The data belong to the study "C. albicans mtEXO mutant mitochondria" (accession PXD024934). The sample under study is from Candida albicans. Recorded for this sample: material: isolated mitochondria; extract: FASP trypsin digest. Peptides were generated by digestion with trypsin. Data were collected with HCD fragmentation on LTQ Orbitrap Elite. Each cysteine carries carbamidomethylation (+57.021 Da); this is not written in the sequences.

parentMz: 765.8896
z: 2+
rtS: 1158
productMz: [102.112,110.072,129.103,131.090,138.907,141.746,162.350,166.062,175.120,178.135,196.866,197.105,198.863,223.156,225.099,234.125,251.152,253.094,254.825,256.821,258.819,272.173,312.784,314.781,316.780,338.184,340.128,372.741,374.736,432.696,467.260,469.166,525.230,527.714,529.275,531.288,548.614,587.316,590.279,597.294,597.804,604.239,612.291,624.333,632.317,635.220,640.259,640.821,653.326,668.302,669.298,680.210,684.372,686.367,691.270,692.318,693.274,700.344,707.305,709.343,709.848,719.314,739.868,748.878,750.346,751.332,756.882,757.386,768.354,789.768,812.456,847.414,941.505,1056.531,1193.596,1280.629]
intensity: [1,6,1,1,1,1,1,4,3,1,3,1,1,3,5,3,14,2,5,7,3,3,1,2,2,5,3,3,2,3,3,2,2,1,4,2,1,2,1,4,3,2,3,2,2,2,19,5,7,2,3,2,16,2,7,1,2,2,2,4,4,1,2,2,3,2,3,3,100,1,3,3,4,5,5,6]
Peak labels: 175.120 [y1 +R] | 587.316 [y5] | 684.372 [y6 +P] | 812.456 [y7 +K] | 941.505 [y8 +E] | 1056.531 [y9 +D] | 1193.596 [y10 +H] | 597.294 [y10++] | 1280.629 [y11 +S] | 640.821 [y11++] | 709.343 [y12++ +H] | 251.152 [b2 +LH] | 338.184 [b3 +S] | 590.279 [b5 +HD] | 719.314 [b6 +E] | 847.414 [b7 +K] | 700.344 [y12-H2O++] | 223.156 [a2] | 756.882 [prec-H2O++] | 757.386 [prec-NH3++] | 340.128 [internal SHD] | 110.072 [imm H] | 709.848 [y12++ isotope]
Ranked matches:
- LHSHDEKPPVSER 99%
Modifications: none | Chemical formula: C65H103N21O22 | Theoretical neutral mass: 1529.7587 Da | Precursor mass error: +3.9 ppm | Share of listed intensity explained: 30% | Cleavages seen: 9 of 12 | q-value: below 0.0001 | Protein match: Dolichyl-phosphate-mannose--protein mannosyltransferase 1 (PMT1, O74189) | Neutral mass: 1529.765 Da